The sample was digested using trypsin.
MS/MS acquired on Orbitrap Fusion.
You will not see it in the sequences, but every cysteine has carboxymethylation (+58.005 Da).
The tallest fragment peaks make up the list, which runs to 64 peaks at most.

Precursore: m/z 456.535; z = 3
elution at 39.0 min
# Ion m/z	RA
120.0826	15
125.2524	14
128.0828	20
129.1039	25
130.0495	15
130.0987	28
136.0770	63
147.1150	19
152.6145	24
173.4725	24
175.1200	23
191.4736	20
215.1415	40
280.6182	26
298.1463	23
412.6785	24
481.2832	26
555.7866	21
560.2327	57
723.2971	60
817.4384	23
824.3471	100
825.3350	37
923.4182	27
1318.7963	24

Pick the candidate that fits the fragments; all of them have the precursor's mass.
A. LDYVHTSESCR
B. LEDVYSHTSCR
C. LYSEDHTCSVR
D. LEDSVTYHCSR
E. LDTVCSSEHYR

D (LEDSVTYHCSR).

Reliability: 99%
Fragment ions:
  824.3471 y6+
  136.0770 Imm-Y
  723.2971 y5+
  560.2327 y4+
  215.1415 a2+
  923.4182 y7+
  280.6182 y4++
  412.6785 y6++
  175.1200 y1+